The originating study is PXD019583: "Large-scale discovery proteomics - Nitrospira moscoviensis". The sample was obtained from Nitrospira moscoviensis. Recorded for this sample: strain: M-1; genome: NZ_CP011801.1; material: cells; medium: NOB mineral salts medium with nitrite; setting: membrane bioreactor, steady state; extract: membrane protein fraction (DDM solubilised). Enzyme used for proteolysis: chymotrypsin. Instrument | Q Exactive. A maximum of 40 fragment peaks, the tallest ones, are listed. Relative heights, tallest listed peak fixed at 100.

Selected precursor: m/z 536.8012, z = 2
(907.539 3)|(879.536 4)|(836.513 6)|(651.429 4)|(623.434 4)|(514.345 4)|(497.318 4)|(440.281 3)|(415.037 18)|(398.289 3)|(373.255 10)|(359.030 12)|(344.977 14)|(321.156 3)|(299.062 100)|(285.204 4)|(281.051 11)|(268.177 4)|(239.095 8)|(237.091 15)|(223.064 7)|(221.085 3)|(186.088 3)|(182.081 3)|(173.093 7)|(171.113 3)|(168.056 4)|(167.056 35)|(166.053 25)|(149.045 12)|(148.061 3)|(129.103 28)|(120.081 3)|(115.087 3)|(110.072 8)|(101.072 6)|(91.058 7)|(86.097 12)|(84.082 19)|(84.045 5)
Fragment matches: 84.045 is imm. Q-NH3, 84.082 is imm. K-NH3, 86.097 is imm. L/I, 101.072 is imm. Q, 166.053 is y1, 173.093 is y2-CH4SO, 237.091 is y2, 268.177 is b2-NH3, 285.204 is b2, 398.289 is b3, 623.434 is a6, 651.429 is b6, 836.513 is b8, 907.539 is b9
Putative peptide: KRIPGVGQAM[Oxidation] (prob. 99%)
Formula: C45H81N15O13S | Monoisotopic mass: 1071.5859 Da | Precursor mass error: +1.8 ppm | Backbone bonds with an ion: 5 of 9 | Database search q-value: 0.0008 | Organism: Nitrospira moscoviensis | Neutral mass: 1071.588 Da | Termini: one end was not made by the enzyme | Order not fixed by the main ion series: K1-R2, P4-V6, G7-Q8